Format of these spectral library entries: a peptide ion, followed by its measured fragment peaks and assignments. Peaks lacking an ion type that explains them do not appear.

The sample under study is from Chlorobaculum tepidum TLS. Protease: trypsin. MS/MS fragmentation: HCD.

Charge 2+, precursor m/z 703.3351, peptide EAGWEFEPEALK
183.08	243	b2-H2O
185.13	47	internal AL
201.09	154	b2
209.09	79	internal EP-H2O
216.11	291	internal GW-CO
227.10	146	internal EP
244.11	520	internal GW
258.11	123	b3
260.20	98	y2
277.12	63	internal EF
298.14	381	internal PEA
316.13	71	internal WE
331.23	287	y3
373.15	92	internal GWE
406.16	70	internal EFE
411.22	135	internal PEAL
416.19	145	a4
426.18	333	b4-H2O
444.19	57	b4
555.22	65	b5-H2O
557.33	999	y5
668.36	126	y6-H2O
686.37	203	y6
833.44	773	y7
944.47	303	y8-H2O
962.48	760	y8
1205.58	225	y10
Posterior probability: 99%

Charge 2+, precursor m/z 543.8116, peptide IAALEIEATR
185.13	707	b2
215.14	78	internal LE-CO
243.13	86	internal LE
256.17	466	b3
314.17	76	internal ALE
347.20	169	y3
385.21	112	internal AALE
476.25	246	y4
589.33	506	y5
700.36	78	y6-H2O
718.37	679	y6
831.46	452	y7
902.49	999	y8
973.53	591	y9
Posterior probability: 99%